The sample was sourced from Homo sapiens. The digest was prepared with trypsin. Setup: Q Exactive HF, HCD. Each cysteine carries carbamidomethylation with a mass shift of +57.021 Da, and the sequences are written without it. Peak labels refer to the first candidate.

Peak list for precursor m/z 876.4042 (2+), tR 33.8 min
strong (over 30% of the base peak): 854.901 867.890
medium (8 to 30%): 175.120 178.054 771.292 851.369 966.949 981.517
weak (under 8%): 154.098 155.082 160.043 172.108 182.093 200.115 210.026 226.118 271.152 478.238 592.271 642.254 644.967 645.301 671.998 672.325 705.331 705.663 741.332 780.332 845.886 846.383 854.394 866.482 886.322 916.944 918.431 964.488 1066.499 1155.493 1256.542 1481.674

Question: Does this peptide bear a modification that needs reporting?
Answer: Yes, the peptide is modified: carbamylation on the N-terminus.

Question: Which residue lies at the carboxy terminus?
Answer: That is arginine (R).

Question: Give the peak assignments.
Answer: 867.890 is prec-NH3^2+; 771.292 is y5; 981.517 is b9; 175.120 is y1; 780.332 is b13-H2O^2+; 964.488 is b9-NH3; 642.254 is y4; 1481.674 is y12; 1155.493 is y9; 226.118 is PQ internal; 1256.542 is y10; 271.152 is b2; 741.332 is y12^2+; 200.115 is b1; 866.482 is b8; 886.322 is y6

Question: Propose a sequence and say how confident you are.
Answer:
#1 (+43.01)-RAPQTGIVDECCFR: 85%